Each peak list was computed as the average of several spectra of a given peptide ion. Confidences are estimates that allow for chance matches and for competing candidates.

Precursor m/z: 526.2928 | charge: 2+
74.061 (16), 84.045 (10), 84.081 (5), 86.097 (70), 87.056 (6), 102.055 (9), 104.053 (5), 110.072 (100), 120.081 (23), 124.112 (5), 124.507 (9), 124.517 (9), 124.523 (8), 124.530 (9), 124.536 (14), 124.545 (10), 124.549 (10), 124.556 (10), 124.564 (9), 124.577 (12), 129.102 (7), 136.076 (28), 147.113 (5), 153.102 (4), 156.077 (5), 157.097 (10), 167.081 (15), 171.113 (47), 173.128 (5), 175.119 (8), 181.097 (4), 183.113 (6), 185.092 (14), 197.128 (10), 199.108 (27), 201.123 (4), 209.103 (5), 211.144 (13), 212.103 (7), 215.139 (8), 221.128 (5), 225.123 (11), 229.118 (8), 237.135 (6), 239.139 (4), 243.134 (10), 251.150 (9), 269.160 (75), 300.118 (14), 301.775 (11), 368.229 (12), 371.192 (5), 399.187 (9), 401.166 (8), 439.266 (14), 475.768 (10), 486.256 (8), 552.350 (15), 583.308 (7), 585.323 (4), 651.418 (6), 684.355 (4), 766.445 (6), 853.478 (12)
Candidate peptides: {"TPSDVLAVHL": "99%"}
Modified residues: none
Elemental formula: C47H78N12O15
Explained intensity: 60%
Bonds covered: 8 of 9
Protein: Phosphoenolpyruvate carboxylase (ppc, P00864)
Protein's organism: Escherichia coli
Explained peaks: 74.061 a1 | 86.097 imm. L/I | 110.072 imm. H | 157.097 int. PS-CO | 167.081 int. PS-H2O | 171.113 a2 | 181.097 b2-H2O | 185.092 int. PS | 199.108 b2 | 237.135 int. VH | 251.150 y2-H2O | 269.160 y2 | 300.118 int. PSD | 368.229 y3 | 399.187 int. PSDV | 401.166 b4 | 439.266 y4 | 475.768 y9²⁺ | 552.350 y5 | 583.308 int. PSDVLA | 651.418 y6 | 684.355 b7 | 766.445 y7 | 853.478 y8

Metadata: The specimen is from Escherichia coli. Which fragmentation method? HCD.